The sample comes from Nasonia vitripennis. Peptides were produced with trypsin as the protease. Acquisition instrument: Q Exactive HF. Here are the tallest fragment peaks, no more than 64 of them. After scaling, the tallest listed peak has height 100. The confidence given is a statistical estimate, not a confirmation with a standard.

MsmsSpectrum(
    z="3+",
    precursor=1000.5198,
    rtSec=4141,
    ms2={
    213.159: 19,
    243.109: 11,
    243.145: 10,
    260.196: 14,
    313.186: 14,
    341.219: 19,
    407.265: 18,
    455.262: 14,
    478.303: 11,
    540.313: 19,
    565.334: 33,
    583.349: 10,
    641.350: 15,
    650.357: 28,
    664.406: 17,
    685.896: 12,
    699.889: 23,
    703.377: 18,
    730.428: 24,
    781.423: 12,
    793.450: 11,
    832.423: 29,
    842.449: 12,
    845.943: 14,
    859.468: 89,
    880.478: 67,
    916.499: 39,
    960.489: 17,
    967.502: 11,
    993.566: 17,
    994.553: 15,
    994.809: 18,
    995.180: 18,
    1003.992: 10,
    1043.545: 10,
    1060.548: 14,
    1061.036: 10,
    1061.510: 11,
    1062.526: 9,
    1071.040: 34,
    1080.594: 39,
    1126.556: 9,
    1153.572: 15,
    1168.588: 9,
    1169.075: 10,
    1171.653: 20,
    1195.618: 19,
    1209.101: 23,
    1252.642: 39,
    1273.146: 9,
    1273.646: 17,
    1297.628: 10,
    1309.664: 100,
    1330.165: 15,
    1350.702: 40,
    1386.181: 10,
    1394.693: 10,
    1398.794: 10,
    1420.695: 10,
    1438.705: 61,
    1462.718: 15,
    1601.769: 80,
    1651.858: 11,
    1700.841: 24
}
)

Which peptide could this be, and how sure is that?
- VLQNKFEPSKQVYEGGDSISEVSAFIK, firm, 99%

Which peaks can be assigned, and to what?
1309.664 [y13], 859.468 [b7], 1601.769 [y15], 880.478 [y8], 1438.705 [y14], 1080.594 [y10], 1252.642 [y12], 1071.040 [y20(2+)], 565.334 [y5], 650.357 [b11(2+)], 1700.841 [y16], 730.428 [b6], 1209.101 [y22(2+)], 699.889 [b12(2+)], 1171.653 [b10], 341.219 [b3], 1195.618 [y11], 540.313 [internal PSKQV], 213.159 [b2], 703.377 [internal PSKQVY], 407.265 [y3], 1273.646 [y23(2+) M+1], 960.489 [b17(2+)], 664.406 [y6], 993.566 [y9], 641.350 [b11-H2O(2+)], 1330.165 [y24(2+)], 260.196 [y2], 845.943 [b14(2+)], 455.262 [b4], 313.186 [internal PSK], 1060.548 [b19(2+)], 781.423 [b13(2+)], 842.449 [b7-NH3], 793.450 [y7], 243.109 [internal QN], 478.303 [y4], 1420.695 [y14-H2O], 583.349 [b5], 1003.992 [b18(2+)], 1043.545 [b9], 243.145 [internal NK], 1168.588 [b21(2+)], 1062.526 [y20-NH3(2+)], 1126.556 [y21-H2O(2+)], 1273.146 [y23(2+)]

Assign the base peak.
The ion y13 accounts for m/z 1309.664: the last 13 residues (GGDSISEVSAFIK), charge 1+.

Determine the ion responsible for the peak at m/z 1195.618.
m/z 1195.618 = y11; the last 11 residues (DSISEVSAFIK), charge 1+.

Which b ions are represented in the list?
b2, b3, b4, b5, b6, b7, b9, b10, b11, b12, b13, b14, b17, b18, b19 and b21.